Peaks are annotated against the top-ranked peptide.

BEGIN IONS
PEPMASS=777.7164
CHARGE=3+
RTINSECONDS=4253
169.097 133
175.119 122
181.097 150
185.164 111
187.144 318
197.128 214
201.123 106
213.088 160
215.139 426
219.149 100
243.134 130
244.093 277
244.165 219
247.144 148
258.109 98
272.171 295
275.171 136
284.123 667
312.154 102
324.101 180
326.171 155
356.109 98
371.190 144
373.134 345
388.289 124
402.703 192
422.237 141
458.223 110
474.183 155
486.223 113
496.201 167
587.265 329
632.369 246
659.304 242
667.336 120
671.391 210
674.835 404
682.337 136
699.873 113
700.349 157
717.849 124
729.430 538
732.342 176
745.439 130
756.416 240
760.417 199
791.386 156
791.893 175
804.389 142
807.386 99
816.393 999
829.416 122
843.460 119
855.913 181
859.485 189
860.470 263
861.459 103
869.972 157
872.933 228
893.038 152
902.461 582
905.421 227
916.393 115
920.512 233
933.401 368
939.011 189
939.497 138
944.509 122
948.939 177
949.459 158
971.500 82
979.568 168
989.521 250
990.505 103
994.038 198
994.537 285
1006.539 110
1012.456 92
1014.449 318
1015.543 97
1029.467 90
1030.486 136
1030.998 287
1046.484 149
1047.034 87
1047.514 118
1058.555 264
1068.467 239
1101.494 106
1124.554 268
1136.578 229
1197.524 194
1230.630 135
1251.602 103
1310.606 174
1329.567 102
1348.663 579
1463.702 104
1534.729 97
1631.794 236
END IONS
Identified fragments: 388.29 y3 +LKK, 632.37 y5 +ED, 745.44 y6 +I, 860.47 y7 +D, 989.52 y8 +E, 1136.58 y9 +F, 1251.60 y10 +D, 1348.66 y11 +P, 674.84 y11^2+, 1463.70 y12 +D, 732.34 y12^2+, 1534.73 y13 +A, 1631.79 y14 +P, 816.39 y14^2+, 872.93 y15^2+ +I, 215.14 b2 +LT, 458.22 b4 +DQ, 587.27 b5 +E, 700.35 b6 +I, 971.50 y8-H2O, 807.39 y14-H2O^2+, 197.13 b2-H2O, 312.15 b3-H2O, 682.34 b6-H2O, 187.14 a2, 284.12 internal PAD, 371.19 internal QEI, 373.13 internal DQE, 474.18 internal TDQE, 496.20 internal PADPD
Best candidate: LTDQEIPADPDFEDIEDLKK
P(correct): 0.99
Mods: none; Molecular formula: C102H159N23O39; Theoretical neutral mass: 2330.1166 Da; Share of listed intensity explained: 38%; Bond coverage: 14 of 19; Precursor neutral mass: 2330.127 Da

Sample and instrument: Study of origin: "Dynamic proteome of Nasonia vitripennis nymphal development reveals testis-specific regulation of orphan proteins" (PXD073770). The specimen is from Nasonia vitripennis. Protease used: trypsin. Source instrument: Q Exactive HF.